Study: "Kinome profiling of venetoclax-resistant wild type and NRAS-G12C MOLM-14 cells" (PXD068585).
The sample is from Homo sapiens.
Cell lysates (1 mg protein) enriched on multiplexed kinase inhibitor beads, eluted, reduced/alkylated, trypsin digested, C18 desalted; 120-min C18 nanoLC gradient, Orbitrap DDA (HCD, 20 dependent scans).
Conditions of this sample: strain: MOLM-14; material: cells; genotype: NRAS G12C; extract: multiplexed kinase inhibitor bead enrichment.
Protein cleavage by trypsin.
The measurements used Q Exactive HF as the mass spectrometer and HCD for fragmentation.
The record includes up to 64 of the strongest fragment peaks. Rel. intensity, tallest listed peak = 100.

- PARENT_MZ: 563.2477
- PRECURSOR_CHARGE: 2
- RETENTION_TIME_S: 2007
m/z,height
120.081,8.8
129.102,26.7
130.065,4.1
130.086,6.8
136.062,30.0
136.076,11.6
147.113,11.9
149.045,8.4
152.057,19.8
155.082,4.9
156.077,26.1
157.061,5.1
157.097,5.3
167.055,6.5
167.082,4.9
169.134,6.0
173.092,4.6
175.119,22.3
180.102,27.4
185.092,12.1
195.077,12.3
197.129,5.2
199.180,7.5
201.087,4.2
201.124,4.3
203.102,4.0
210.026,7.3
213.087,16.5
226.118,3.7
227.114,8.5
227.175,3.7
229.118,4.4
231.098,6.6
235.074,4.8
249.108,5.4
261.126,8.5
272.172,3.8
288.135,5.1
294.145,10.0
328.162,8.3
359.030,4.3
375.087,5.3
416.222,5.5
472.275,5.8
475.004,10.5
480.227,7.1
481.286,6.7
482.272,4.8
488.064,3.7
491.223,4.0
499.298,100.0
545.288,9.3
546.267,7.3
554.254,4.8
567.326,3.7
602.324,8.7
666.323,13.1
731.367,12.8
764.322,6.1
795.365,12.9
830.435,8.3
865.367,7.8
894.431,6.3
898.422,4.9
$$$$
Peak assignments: [(156.077, "y1"), (227.114, "y2"), (328.162, "y3"), (491.223, "y4"), (764.322, "y7"), (865.367, "y8"), (261.126, "b2"), (197.129, "b2-CH4SO"), (136.076, "imm(Y)")]
Putative peptide: LM(+15.99)TGDTYTAH
Estimated probability: 90%
Other candidates: -
Molecular formula: C47H72N12O18S
Mass error: +0.0 ppm
Bond coverage: 6 of 9
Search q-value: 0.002
Neutral mass: 1124.481 Da
Termini: one end was not made by the enzyme
Residues whose order the peaks leave open: L1-M2, G4-T6